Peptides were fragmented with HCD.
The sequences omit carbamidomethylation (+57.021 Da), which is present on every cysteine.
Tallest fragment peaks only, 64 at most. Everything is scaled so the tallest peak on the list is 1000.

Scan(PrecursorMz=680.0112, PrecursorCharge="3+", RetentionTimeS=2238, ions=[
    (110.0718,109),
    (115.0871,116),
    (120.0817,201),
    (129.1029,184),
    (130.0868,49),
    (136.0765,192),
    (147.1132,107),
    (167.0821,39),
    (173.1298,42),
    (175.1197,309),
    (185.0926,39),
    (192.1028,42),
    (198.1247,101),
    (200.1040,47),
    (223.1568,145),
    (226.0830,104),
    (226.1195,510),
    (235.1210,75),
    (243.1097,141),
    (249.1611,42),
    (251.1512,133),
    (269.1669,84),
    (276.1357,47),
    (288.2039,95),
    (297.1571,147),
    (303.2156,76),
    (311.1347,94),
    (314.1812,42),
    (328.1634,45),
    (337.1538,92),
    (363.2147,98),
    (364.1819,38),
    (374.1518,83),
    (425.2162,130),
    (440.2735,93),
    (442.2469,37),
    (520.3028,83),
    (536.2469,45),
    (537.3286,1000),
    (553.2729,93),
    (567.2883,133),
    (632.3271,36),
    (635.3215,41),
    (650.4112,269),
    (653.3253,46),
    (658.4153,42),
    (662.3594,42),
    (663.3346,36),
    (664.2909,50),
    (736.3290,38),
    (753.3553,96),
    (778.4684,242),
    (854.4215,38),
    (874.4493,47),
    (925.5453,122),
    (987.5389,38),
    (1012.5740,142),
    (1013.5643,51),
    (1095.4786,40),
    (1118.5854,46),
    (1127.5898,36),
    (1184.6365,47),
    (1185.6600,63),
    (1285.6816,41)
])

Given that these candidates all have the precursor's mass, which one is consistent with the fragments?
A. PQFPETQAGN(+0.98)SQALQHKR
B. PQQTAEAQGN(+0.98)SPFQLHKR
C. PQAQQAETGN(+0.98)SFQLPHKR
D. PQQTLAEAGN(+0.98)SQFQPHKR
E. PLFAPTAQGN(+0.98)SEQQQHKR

Option C: PQAQQAETGN(+0.98)SFQLPHKR. Per candidate, the matched b and y ions number 4 for A, 8 for B, 17 for C, 6 for D and 3 for E.

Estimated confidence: 99%
Marked peaks: 110.0718: H immonium, 120.0817: F immonium, 175.1197: y1, 198.1247: a2, 200.1040: QA internal, 226.1195: b2, 235.1210: PH internal, 269.1669: y4^2, 276.1357: FQ internal, 297.1571: b3, 303.2156: y2, 328.1634: QAQ internal, 363.2147: PHK internal, 425.2162: b4, 440.2735: y3, 520.3028: y4-NH3, 536.2469: b5-NH3, 537.3286: y4, 553.2729: b5, 650.4112: y5, 736.3290: b7-NH3, 753.3553: b7, 778.4684: y6, 925.5453: y7, 1012.5740: y8, 1095.4786: b11-H2O, 1127.5898: y9, 1184.6365: y10, 1285.6816: y11